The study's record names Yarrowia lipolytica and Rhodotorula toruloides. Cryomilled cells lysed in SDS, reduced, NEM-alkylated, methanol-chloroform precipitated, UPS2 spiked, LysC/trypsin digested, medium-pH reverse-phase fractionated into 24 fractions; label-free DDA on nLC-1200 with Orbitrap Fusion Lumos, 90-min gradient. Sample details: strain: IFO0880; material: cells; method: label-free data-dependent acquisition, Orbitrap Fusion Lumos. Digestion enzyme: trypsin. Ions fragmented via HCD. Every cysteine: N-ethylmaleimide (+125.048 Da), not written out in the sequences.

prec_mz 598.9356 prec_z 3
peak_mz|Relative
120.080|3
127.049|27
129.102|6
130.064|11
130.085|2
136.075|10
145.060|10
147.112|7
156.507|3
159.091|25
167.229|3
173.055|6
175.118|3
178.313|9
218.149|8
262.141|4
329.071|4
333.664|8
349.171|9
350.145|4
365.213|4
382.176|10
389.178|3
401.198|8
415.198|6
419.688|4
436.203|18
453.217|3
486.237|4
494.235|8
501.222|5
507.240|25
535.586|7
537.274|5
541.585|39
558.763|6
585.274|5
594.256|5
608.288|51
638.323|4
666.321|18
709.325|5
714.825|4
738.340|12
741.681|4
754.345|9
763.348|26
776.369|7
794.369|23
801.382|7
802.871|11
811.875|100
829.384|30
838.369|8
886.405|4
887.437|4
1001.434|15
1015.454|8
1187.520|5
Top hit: GDPPRGEEYWTASSDK
Reliability: firm, 99%
Modifications: none; Bond coverage: 12 of 15; Residues the ladder does not order: G1-D2, R5-E7
Ion assignments: 129.102 is y1-H2O; 130.085 is y1-NH3; 136.075 is immonium Y; 145.060 is a2; 147.112 is y1; 159.091 is immonium W; 173.055 is b2; 262.141 is y2; 349.171 is y3; 389.178 is y7-NH3(2+); 419.688 is b8(2+); 436.203 is y4; 501.222 is b9(2+); 507.240 is y5; 537.274 is internal-PPRGE; 541.585 is y14(3+); 594.256 is b10(2+); 608.288 is y6; 666.321 is internal-PPRGEE; 709.325 is b7; 714.825 is y12(2+); 754.345 is y13-H2O(2+); 763.348 is y13(2+); 794.369 is y7; 802.871 is y14-H2O(2+); 811.875 is y14(2+); 838.369 is b8; 1001.434 is b9; 1187.520 is b10